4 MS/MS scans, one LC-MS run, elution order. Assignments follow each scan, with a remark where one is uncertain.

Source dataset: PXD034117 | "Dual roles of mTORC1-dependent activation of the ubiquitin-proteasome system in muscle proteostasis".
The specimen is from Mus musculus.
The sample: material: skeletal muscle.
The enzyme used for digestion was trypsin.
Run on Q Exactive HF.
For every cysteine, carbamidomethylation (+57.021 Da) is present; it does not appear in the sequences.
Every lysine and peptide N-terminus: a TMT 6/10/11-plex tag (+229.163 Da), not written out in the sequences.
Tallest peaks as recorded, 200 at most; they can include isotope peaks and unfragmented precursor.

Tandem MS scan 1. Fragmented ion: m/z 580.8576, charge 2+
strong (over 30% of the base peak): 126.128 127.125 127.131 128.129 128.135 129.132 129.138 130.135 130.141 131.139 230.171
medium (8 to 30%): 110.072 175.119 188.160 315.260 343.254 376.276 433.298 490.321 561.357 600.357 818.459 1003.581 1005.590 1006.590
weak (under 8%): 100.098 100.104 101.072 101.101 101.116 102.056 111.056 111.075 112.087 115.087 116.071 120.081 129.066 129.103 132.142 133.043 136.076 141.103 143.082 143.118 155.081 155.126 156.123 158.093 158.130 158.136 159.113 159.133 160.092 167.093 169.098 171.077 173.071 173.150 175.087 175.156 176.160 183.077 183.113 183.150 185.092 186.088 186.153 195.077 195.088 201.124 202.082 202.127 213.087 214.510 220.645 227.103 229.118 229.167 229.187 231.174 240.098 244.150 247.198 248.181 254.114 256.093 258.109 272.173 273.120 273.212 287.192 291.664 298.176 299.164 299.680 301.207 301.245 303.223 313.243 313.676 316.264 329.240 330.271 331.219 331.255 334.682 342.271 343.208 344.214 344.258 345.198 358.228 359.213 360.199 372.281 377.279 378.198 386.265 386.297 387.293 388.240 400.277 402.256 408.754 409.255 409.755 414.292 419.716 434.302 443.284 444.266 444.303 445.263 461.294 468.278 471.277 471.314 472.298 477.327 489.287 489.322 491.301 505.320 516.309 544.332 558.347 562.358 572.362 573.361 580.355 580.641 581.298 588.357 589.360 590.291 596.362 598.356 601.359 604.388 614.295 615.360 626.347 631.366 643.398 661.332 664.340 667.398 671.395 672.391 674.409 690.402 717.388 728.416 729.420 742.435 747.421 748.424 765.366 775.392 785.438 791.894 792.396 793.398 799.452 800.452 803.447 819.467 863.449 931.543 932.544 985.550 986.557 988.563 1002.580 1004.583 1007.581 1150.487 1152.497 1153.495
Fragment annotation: 376.276 = y1 +K | 561.357 = y3 +NA | 690.402 = y4 +E | 747.421 = y5 +G | 818.459 = y6 +A | 343.254 = b1 +L | 414.292 = b2 +A | 471.314 = b3 +G | 600.357 = b4 +E | 785.438 = b6 +NA | 544.332 = y3-NH3 | 672.391 = y4-H2O | 315.260 = a1 | 386.297 = a2 | 572.362 = a4 | 240.098 = internal AGE-H2O | 258.109 = internal AGE | 102.056 = Imm-E | 230.171 = whole tag | 126.128 = tag reporter | 127.125 = tag reporter | 127.131 = tag reporter | 128.129 = tag reporter | 128.135 = tag reporter | 129.132 = tag reporter | 129.138 = tag reporter | 130.135 = tag reporter | 130.141 = tag reporter | 131.139 = tag reporter | 132.142 = tag reporter M+1 | 231.174 = whole tag M+1 | 316.264 = a1 M+1 | 344.258 = b1 M+1 | 377.279 = y1 M+1 | 562.358 = y3 M+1 | 573.361 = a4 M+1 | 601.359 = b4 M+1 | 748.424 = y5 M+1 | 819.467 = y6 M+1
Best hit: LAGENAK (confidence 60%)

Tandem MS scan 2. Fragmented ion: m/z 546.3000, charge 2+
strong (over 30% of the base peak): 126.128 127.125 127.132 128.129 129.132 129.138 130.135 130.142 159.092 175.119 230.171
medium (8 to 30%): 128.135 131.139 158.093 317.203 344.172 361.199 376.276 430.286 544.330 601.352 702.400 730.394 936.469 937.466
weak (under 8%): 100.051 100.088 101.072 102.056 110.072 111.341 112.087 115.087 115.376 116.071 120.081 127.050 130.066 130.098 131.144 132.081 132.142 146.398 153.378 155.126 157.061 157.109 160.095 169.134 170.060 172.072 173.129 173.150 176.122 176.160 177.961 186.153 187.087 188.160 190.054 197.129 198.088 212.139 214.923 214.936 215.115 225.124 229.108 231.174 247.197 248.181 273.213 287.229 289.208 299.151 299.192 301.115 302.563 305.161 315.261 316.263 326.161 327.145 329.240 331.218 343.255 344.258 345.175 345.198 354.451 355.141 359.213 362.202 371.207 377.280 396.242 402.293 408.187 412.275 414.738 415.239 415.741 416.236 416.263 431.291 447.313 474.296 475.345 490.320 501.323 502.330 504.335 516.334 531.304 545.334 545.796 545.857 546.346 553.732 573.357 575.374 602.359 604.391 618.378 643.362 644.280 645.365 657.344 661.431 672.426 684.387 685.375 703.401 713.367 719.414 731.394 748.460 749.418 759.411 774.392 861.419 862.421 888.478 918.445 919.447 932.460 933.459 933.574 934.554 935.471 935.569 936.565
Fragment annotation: 175.119 = y1 +R | 361.199 = y2 +W | 774.392 = y6 | 317.203 = b1 +S | 430.286 = b2 +L | 544.330 = b3 +N | 601.352 = b4 +G | 730.394 = b5 +E | 157.109 = y1-H2O | 158.093 = y1-NH3 | 344.172 = y2-NH3 | 644.280 = y5-NH3 | 412.275 = b2-H2O | 713.367 = b5-NH3 | 289.208 = a1 | 402.293 = a2 | 516.334 = a3 | 573.357 = a4 | 702.400 = a5 | 545.796 = precursor²⁺ | 301.115 = internal NGE | 102.056 = Imm-E | 112.087 = Imm-R-NH3 | 159.092 = Imm-W | 230.171 = whole tag | 126.128 = tag reporter | 127.125 = tag reporter | 127.132 = tag reporter | 128.129 = tag reporter | 128.135 = tag reporter | 129.132 = tag reporter | 129.138 = tag reporter | 130.135 = tag reporter | 130.142 = tag reporter | 131.139 = tag reporter | 131.144 = tag reporter | 132.142 = tag reporter M+1 | 160.095 = Imm-W M+1 | 176.122 = y1 M+1 | 231.174 = whole tag M+1 | 345.175 = y2-NH3 M+1 | 362.202 = y2 M+1 | 431.291 = b2 M+1 | 545.334 = b3 M+1 | 602.359 = b4 M+1 | 703.401 = a5 M+1 | 731.394 = b5 M+1
Best hit: SLNGEWR with an M+1 precursor (confidence 98%)

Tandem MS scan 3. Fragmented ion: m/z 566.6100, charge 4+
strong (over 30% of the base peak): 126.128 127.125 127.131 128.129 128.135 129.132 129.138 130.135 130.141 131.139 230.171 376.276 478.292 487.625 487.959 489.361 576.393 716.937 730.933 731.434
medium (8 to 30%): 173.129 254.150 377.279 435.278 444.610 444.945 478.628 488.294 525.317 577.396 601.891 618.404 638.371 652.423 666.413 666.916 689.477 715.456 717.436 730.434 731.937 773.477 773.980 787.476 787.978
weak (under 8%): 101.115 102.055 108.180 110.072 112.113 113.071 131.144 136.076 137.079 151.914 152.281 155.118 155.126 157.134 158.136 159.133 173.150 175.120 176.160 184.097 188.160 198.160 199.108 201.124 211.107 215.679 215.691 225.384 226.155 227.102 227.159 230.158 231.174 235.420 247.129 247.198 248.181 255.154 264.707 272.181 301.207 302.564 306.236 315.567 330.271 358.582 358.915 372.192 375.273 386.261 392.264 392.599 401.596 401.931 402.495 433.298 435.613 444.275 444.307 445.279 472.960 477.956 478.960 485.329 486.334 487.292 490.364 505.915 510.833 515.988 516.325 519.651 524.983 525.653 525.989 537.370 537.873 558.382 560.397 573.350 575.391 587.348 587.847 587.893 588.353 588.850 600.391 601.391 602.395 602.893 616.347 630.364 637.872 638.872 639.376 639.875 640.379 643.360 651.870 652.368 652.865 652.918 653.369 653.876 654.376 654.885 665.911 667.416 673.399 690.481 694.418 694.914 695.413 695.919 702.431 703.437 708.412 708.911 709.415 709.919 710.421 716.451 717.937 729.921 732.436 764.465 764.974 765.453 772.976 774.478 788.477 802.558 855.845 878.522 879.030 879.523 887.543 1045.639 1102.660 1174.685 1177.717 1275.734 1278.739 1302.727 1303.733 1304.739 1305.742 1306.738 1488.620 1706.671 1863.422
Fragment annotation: 376.276 = y1 +K | 489.361 = y2 +L | 576.393 = y3 +S | 689.477 = y4 +I | 802.558 = y5 +L | 315.567 = b2³⁺ +KK | 537.370 = b3²⁺ +E | 358.582 = b3³⁺ | 601.891 = b4²⁺ +E | 401.596 = b4³⁺ | 666.413 = b5²⁺ +E | 444.610 = b5³⁺ | 730.933 = b6²⁺ +E | 487.625 = b6³⁺ | 787.476 = b7²⁺ +L | 525.317 = b7³⁺ | 558.382 = y3-H2O | 878.522 = b9-H2O²⁺ | 173.129 = internal IS-CO | 201.124 = internal IS | 616.347 = internal KEE | 102.055 = Imm-E | 230.171 = whole tag | 126.128 = tag reporter | 127.125 = tag reporter | 127.131 = tag reporter | 128.129 = tag reporter | 128.135 = tag reporter | 129.132 = tag reporter | 129.138 = tag reporter | 130.135 = tag reporter | 130.141 = tag reporter | 131.139 = tag reporter | 131.144 = tag reporter | 231.174 = whole tag M+1 | 358.915 = b3³⁺ M+1 | 377.279 = y1 M+1 | 401.931 = b4³⁺ M+1 | 444.945 = b5³⁺ M+1 | 445.279 = b5³⁺ M+2 | 487.959 = b6³⁺ M+1 | 488.294 = b6³⁺ M+2 | 490.364 = y2 M+1 | 525.653 = b7³⁺ M+1 | 525.989 = b7³⁺ M+2 | 537.873 = b3²⁺ M+1 | 577.396 = y3 M+1 | 602.395 = b4²⁺ M+1 | 602.893 = b4²⁺ M+2 | 666.916 = b5²⁺ M+1 | 667.416 = b5²⁺ M+2 | 690.481 = y4 M+1 | 731.434 = b6²⁺ M+1 | 731.937 = b6²⁺ M+2 | 732.436 = b6²⁺ M+3 | 787.978 = b7²⁺ M+1 | 788.477 = b7²⁺ M+2 | 879.030 = b9-H2O²⁺ M+1
Best hit: KKEEEELISLK with an M+1 precursor (confidence 99%)

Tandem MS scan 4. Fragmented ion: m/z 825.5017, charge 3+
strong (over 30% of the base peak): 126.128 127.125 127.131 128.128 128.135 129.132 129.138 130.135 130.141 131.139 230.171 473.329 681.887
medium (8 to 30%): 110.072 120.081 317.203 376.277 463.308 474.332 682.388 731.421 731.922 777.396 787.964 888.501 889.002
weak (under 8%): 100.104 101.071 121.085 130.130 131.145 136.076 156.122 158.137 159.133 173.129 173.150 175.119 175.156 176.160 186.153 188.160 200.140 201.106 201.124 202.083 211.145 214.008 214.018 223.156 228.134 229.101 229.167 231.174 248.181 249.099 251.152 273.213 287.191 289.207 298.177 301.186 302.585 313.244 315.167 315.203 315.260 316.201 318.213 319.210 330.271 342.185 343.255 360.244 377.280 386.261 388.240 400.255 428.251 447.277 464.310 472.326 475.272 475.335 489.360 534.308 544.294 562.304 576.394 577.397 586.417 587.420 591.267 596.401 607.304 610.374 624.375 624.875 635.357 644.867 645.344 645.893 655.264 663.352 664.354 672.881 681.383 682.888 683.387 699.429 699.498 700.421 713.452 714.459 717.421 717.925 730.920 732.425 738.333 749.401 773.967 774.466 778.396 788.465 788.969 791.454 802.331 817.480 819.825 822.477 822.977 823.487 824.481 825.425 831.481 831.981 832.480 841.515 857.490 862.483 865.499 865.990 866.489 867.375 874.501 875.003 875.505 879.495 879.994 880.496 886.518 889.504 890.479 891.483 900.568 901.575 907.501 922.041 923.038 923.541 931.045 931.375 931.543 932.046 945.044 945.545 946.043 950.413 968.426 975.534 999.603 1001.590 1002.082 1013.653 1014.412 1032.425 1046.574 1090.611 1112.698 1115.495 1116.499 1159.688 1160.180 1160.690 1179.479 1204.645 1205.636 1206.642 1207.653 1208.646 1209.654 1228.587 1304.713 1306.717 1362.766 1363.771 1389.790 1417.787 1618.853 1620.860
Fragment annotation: 376.277 = y1 +K | 473.329 = y2 +P | 586.417 = y3 +I | 699.498 = y4 +L | 900.568 = y6 +SN | 1013.653 = y7 +L | 317.203 = b1 +S | 388.240 = b2 +A | 475.272 = b3 +S | 562.304 = b4 +S | 663.352 = b5 +T | 777.396 = b6 +N | 890.479 = b7 +L | 624.375 = b8²⁺ +K | 1362.766 = b9 +D | 681.887 = b9²⁺ | 731.421 = b10²⁺ +V | 787.964 = b11²⁺ +L | 831.481 = b12²⁺ +S | 888.501 = b13²⁺ +N | 945.044 = b14²⁺ +L | 1001.590 = b15²⁺ +I | 544.294 = b4-H2O | 645.344 = b5-H2O | 672.881 = b9-H2O²⁺ | 822.477 = b12-H2O²⁺ | 879.495 = b13-H2O²⁺ | 289.207 = a1 | 360.244 = a2 | 447.277 = a3 | 534.308 = a4 | 635.357 = a5 | 749.401 = a6 | 862.483 = a7 | 819.825 = precursor-NH3³⁺ | 173.129 = internal LS-CO | 200.140 = internal NL-CO | 201.124 = internal LS | 202.083 = internal SN | 211.145 = internal IP | 228.134 = internal NL | 315.167 = internal LSN | 428.251 = internal LSNL | 700.421 = internal NLKD | 230.171 = whole tag | 126.128 = tag reporter | 127.125 = tag reporter | 127.131 = tag reporter | 128.128 = tag reporter | 128.135 = tag reporter | 129.132 = tag reporter | 129.138 = tag reporter | 130.130 = tag reporter | 130.135 = tag reporter | 130.141 = tag reporter | 131.139 = tag reporter | 131.145 = tag reporter | 231.174 = whole tag M+1 | 377.280 = y1 M+1 | 474.332 = y2 M+1 | 475.335 = y2 M+2 | 587.420 = y3 M+1 | 624.875 = b8²⁺ M+1 | 664.354 = b5 M+1 | 682.388 = b9²⁺ M+1 | 682.888 = b9²⁺ M+2 | 683.387 = b9²⁺ M+3 | 731.922 = b10²⁺ M+1 | 732.425 = b10²⁺ M+2 | 778.396 = b6 M+1 | 788.465 = b11²⁺ M+1 | 788.969 = b11²⁺ M+2 | 822.977 = b12-H2O²⁺ M+1 | 831.981 = b12²⁺ M+1 | 832.480 = b12²⁺ M+2 | 879.994 = b13-H2O²⁺ M+1 | 880.496 = b13-H2O²⁺ M+2 | 889.002 = b13²⁺ M+1 | 889.504 = b13²⁺ M+2 | 891.483 = b7 M+1 | 901.575 = y6 M+1 | 945.545 = b14²⁺ M+1 | 946.043 = b14²⁺ M+2 | 1002.082 = b15²⁺ M+1 | 1363.771 = b9 M+1
Best hit: SASSTNLKDVLSNLIPK (confidence 99%)